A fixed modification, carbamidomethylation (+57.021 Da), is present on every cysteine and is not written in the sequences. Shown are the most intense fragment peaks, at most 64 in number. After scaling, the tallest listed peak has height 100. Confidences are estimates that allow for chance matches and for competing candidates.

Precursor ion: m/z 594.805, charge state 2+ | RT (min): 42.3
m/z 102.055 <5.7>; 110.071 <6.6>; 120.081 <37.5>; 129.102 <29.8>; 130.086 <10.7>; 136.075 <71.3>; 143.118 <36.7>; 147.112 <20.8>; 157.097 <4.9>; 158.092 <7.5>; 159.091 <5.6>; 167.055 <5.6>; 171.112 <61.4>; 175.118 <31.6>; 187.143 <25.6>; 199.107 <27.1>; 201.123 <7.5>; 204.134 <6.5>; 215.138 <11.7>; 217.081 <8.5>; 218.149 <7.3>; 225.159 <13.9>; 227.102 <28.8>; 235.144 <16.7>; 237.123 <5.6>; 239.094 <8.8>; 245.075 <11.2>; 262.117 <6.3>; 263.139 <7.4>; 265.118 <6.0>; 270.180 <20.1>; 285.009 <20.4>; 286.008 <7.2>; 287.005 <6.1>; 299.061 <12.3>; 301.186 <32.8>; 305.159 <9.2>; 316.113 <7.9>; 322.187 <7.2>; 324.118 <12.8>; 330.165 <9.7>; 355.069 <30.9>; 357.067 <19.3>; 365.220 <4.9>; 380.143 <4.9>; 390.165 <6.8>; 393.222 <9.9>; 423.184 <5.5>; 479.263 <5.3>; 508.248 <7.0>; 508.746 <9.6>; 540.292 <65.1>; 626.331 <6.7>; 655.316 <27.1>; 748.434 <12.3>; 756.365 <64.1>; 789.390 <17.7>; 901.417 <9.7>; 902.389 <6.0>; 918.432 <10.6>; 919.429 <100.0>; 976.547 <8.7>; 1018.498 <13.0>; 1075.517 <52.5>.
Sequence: IGVYTDFAFR
Match probability: 99%
Modified residues: none | Molecular formula: C57H81N13O15 | Theoretical neutral mass: 1187.5975 Da | Matched intensity: 60% | Bond coverage: 9 of 9
Peak labels:
m/z 102.055 <5.7> ?; 110.071 <6.6> ?; 120.081 <37.5> imm(F); 129.102 <29.8> int(GV-CO); 130.086 <10.7> ?; 136.075 <71.3> imm(Y); 143.118 <36.7> a2; 147.112 <20.8> ?; 157.097 <4.9> int(GV); 158.092 <7.5> y1-NH3; 159.091 <5.6> ?; 167.055 <5.6> ?; 171.112 <61.4> b2; 175.118 <31.6> y1; 187.143 <25.6> ?; 199.107 <27.1> ?; 201.123 <7.5> ?; 204.134 <6.5> ?; 215.138 <11.7> ?; 217.081 <8.5> int(TD); 218.149 <7.3> ?; 225.159 <13.9> ?; 227.102 <28.8> ?; 235.144 <16.7> int(VY-CO); 237.123 <5.6> int(YT-CO); 239.094 <8.8> ?; 245.075 <11.2> ?; 262.117 <6.3> ?; 263.139 <7.4> int(VY); 265.118 <6.0> int(YT); 270.180 <20.1> b3; 285.009 <20.4> ?; 286.008 <7.2> ?; 287.005 <6.1> ?; 299.061 <12.3> ?; 301.186 <32.8> ?; 305.159 <9.2> y2-NH3; 316.113 <7.9> ?; 322.187 <7.2> y2; 324.118 <12.8> ?; 330.165 <9.7> ?; 355.069 <30.9> ?; 357.067 <19.3> ?; 365.220 <4.9> ?; 380.143 <4.9> int(YTD); 390.165 <6.8> ?; 393.222 <9.9> y3; 423.184 <5.5> ?; 479.263 <5.3> ?; 508.248 <7.0> ?; 508.746 <9.6> ?; 540.292 <65.1> y4; 626.331 <6.7> ?; 655.316 <27.1> y5; 748.434 <12.3> ?; 756.365 <64.1> y6; 789.390 <17.7> ?; 901.417 <9.7> y7-H2O; 902.389 <6.0> ?; 918.432 <10.6> ?; 919.429 <100.0> y7; 976.547 <8.7> ?; 1018.498 <13.0> y8; 1075.517 <52.5> y9.

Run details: The sample derives from Homo sapiens. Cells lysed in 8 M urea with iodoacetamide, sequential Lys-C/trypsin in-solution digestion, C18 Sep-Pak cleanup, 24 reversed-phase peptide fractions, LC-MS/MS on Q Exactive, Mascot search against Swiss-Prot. The method of fragmentation was HCD.